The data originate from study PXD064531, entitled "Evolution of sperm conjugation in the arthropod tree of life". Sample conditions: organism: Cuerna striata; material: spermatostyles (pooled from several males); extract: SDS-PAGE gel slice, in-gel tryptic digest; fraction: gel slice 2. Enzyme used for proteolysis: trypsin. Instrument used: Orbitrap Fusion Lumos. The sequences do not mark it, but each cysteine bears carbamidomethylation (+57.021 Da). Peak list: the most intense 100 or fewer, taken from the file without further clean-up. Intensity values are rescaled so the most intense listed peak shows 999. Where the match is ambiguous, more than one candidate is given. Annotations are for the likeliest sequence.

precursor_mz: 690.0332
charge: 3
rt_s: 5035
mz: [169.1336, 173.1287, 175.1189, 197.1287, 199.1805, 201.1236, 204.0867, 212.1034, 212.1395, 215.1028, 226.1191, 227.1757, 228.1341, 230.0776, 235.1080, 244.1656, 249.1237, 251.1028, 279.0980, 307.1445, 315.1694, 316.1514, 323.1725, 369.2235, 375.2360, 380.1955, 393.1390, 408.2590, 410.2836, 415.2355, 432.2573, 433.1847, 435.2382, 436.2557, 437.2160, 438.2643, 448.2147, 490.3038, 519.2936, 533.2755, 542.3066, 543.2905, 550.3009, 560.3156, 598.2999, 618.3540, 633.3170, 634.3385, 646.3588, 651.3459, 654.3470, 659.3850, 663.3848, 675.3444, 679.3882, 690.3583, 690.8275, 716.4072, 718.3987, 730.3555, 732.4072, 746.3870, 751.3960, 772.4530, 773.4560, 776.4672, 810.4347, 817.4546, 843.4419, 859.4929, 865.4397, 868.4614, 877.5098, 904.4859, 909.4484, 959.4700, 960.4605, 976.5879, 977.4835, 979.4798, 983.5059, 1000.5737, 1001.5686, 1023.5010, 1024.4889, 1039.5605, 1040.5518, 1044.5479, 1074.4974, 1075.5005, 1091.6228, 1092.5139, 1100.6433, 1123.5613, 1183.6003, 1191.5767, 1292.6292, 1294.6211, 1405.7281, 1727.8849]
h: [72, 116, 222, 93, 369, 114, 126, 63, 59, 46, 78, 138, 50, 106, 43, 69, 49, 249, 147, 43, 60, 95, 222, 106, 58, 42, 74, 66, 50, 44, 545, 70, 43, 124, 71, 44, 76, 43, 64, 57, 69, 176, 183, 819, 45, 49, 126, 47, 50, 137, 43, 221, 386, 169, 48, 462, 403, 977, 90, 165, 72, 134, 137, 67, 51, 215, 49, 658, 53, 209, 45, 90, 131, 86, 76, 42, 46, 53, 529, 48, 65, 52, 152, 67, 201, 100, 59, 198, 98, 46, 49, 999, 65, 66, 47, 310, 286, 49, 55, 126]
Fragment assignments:
y1	175.1189
y3	375.2360
y4	432.2573
y5	560.3156
y6	659.3850
y7	716.4072
y8	817.4546
y9	977.4835
y10	1092.5139
y11	1191.5767
y12	1292.6292
y16	1727.8849
b2	227.1757
b7	663.3848
b8	776.4672
b9	877.5098
b10	976.5879
y4-NH3	415.2355
y5-H2O	542.3066
y5-NH3	543.2905
y9-H2O	959.4700
y9-NH3	960.4605
y10-H2O	1074.4974
b7-NH3	646.3588
a2	199.1805
int(TV-CO)	173.1287
int(TV)	201.1236
int(GGP)	212.1034
int(VD)	215.1028
int(PQ)	226.1191
int(VQ)	228.1341
int(TVD)	316.1514
int(PPQ)	323.1725
int(GPPQ)	380.1955
int(PPQI)	436.2557
int(PQITVD)	654.3470
y10-H2O+i	1075.5005
Interpretation: LLGGPPQITVDCTGVQGSLR
Match probability: 99%
Mods: only the fixed ones
Elemental formula: C88H150N26O29S
Error: -0.2 ppm
Share of listed intensity explained: 58%
Bonds covered: 14 of 19
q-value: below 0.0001
Neutral mass: 2067.078 Da
Likely co-fragmented peptide: NDYIWDHVNYAGAVTGDR (3+, m/z 689.32): b2 230.0776, b3 393.1390, y4 448.2147, y7 675.3444, y9 909.4484